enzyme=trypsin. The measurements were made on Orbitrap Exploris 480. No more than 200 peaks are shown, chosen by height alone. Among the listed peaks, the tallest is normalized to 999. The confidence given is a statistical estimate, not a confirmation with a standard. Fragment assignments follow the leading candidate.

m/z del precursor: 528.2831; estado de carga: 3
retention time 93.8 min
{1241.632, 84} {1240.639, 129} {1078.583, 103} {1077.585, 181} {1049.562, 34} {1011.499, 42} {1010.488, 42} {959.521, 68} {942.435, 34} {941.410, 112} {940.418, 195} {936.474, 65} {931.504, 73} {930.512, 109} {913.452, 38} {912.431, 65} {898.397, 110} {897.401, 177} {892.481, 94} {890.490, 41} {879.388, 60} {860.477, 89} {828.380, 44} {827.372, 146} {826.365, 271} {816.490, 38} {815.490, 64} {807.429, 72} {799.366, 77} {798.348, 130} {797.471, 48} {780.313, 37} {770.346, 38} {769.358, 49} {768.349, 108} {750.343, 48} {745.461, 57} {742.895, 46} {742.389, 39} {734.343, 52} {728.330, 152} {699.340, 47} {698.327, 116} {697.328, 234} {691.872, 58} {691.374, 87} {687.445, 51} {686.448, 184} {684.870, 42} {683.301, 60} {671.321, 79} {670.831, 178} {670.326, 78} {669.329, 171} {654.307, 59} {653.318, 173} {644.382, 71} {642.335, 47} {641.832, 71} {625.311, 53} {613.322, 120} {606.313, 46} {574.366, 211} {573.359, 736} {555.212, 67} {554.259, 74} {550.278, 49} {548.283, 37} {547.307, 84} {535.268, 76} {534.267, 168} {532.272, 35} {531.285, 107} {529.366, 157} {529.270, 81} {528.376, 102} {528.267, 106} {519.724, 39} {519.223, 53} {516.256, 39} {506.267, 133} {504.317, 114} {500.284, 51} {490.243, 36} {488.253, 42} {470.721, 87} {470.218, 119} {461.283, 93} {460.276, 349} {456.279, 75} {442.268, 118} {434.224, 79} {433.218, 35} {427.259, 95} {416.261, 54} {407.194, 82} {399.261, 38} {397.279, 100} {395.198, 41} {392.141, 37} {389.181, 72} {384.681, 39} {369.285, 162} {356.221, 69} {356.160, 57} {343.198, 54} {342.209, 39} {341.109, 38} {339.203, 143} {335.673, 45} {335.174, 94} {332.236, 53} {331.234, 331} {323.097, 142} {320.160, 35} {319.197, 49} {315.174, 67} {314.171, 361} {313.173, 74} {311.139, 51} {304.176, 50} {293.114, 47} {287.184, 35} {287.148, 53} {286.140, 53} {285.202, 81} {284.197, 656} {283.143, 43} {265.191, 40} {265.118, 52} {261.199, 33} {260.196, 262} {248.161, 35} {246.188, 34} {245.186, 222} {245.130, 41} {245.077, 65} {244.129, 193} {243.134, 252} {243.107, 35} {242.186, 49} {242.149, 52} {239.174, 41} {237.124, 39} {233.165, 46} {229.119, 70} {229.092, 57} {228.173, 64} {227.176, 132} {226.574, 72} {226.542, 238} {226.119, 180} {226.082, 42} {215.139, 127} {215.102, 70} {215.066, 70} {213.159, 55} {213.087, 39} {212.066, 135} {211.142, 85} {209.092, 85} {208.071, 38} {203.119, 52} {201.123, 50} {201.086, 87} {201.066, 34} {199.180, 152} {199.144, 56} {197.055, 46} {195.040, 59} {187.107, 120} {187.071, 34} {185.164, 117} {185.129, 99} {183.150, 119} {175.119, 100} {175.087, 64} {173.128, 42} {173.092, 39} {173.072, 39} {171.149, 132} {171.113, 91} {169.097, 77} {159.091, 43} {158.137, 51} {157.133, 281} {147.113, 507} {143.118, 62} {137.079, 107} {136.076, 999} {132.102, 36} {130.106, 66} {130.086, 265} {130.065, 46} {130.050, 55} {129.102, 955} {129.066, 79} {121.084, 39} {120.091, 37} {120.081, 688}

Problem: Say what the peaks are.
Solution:
* 147.113 = y1
* 260.196 = y2
* 331.234 = y3
* 460.276 = y4
* 573.359 = y5
* 287.184 = y5^2
* 686.448 = y6
* 815.490 = y7
* 930.512 = y8
* 1077.585 = y9
* 1240.639 = y10
* 684.870 = y11^2
* 742.389 = y12^2
* 215.102 = b2
* 343.198 = b3
* 506.267 = b4
* 653.318 = b5
* 768.349 = b6
* 384.681 = b6^2
* 897.401 = b7
* 1010.488 = b8
* 129.102 = y1-H2O
* 130.086 = y1-NH3
* 242.186 = y2-H2O
* 442.268 = y4-H2O
* 797.471 = y7-H2O
* 488.253 = b4-H2O
* 750.343 = b6-H2O
* 879.388 = b7-H2O
* 187.107 = a2
* 314.171 = int(LEA)
* 356.221 = int(EIL)
* 407.194 = int(DKY)
* 554.259 = int(DKYF)
* 555.212 = int(YFDE)
* 120.081 = immonium F
* 136.076 = immonium Y
* 121.084 = immonium F iso1
* 137.079 = immonium Y iso1
* 261.199 = y2 iso1
* 315.174 = int(LEA) iso1
* 332.236 = y3 iso1
* 461.283 = y4 iso1
* 574.366 = y5 iso1
* 687.445 = y6 iso1
* 742.895 = y12^2 iso1
* 769.358 = b6 iso1
* 816.490 = y7 iso1
* 898.397 = b7 iso1
* 1011.499 = b8 iso1
* 1078.583 = y9 iso1
* 1241.632 = y10 iso1

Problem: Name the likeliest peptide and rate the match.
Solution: VDKYFDEILEALK
Posterior probability: 99%
Alternatives: none in contention

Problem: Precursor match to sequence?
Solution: The error is -1.0 ppm relative to the theoretical m/z of 528.2836.